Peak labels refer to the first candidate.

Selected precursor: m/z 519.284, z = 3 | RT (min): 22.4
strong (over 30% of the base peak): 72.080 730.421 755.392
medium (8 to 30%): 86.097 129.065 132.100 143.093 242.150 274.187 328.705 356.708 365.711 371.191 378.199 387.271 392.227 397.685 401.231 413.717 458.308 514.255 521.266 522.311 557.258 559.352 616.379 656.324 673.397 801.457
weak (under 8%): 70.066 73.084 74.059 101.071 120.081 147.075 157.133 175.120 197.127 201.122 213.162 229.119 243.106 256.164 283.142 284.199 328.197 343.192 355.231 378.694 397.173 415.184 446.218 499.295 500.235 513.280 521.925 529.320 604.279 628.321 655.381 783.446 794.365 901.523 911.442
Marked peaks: 72.08 [imm(V)], 73.08 [imm(V) isotope], 74.06 [imm(T)], 86.10 [imm(L/I)], 101.07 [int. AG-28], 129.07 [int. AG], 175.12 [y1], 201.12 [int. VE-28], 229.12 [int. VE], 242.15 [b3], 243.11 [int. AGGG], 256.16 [int. GVV], 274.19 [y2], 284.20 [int. ALV], 328.20 [y7-18(2+)], 356.71 [y8-18(2+)], 365.71 [y8(2+)], 371.19 [b4], 387.27 [y3], 392.23 [y9-18(2+)], 401.23 [y9(2+)], 415.18 [int. VEEG], 458.31 [y4], 500.24 [b5], 513.28 [precursor-18(3+)], 557.26 [b6], 559.35 [y5], 616.38 [y6], 655.38 [y7-18], 656.32 [b7], 673.40 [y7], 730.42 [y8], 755.39 [b8], 783.45 [y9-18], 801.46 [y9]
Candidates:
  AAVEEGVVAGGGTALVR | near certain
Chemical formula: C66H114N20O23
Monoisotopic mass: 1554.8366 Da
Bond coverage: 14 of 16
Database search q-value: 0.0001
Protein: Chaperonin GroEL (groL, G4SW72)
Observed mass: 1554.830 Da
Residues whose order the peaks leave open: A1-V3

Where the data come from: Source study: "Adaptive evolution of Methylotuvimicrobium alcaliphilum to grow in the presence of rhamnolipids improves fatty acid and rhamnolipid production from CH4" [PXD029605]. Sampled organism(s): Methylotuvimicrobium alcaliphilum 20Z. Batch cultures in 10 ml Pi medium (3% NaCl) under methane:air at 30°C; cells harvested at 24 and 48 h, stored at −80°C; whole-proteome digestion and LC-MS/MS per published protocol; label-free NSAF quantification. Experimental condition: material: cells; medium: Pi medium with methane. Cleaved with trypsin. Spectra were acquired on 6550 iFunnel Q-TOF LC/MS.